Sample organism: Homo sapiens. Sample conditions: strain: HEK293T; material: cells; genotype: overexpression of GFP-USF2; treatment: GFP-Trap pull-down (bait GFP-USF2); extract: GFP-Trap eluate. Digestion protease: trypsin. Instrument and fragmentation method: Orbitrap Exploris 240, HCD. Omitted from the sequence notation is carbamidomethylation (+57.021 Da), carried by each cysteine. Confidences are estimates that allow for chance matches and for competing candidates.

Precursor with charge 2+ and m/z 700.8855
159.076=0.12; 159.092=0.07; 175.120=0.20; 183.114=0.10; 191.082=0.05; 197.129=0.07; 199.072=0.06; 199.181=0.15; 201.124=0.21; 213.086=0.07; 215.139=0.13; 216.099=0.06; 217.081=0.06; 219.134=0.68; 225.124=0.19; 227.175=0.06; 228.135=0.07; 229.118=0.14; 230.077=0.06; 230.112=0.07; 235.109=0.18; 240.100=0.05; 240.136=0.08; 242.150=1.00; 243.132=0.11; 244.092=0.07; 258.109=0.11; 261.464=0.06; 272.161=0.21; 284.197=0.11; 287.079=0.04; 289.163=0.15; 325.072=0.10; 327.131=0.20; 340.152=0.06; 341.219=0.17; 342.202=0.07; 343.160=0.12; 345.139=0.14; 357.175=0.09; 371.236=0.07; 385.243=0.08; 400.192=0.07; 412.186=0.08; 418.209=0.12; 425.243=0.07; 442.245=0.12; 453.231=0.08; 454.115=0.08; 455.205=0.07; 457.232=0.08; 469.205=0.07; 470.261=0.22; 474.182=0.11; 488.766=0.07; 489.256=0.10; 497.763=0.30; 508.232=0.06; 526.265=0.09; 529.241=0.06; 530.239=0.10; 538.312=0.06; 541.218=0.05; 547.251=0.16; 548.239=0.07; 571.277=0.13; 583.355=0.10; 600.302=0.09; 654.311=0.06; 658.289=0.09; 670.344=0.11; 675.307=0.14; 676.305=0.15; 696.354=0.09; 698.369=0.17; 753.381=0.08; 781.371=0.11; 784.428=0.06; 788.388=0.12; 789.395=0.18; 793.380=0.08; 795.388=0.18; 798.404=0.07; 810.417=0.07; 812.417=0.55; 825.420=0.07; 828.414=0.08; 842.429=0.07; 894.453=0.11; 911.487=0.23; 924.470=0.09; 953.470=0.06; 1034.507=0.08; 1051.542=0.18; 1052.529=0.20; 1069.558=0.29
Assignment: LQVELDNVTGLLS
Probability correct: 99%
Formula: C61H105N15O22 | Theoretical neutral mass: 1399.7559 Da | Matched intensity: 44% | Source protein: Myosin-9 (MYH9, P35579) | Measured neutral mass: 1399.756 Da | Cleavage: one end was not made by the enzyme | Stretches of unproven order: L1-Q2, T9-G10, L12-S13
Interpreted peaks:
201.124  y2-H2O
219.134  y2
225.124  b2-NH3
242.150  b2
272.161  int(TGL)
284.197  int(GLL)
341.219  b3
342.202  int(VEL)
343.160  int(LDN)
357.175  int(QVE)
371.236  y4-H2O
385.243  int(TGLL)
453.231  b4-NH3
457.232  int(VELD)
470.261  b4
583.355  b5
698.369  b6
795.388  b7-NH3
812.417  b7
894.453  b8-NH3
911.487  b8
1051.542  b10-H2O
1052.529  b10-NH3
1069.558  b10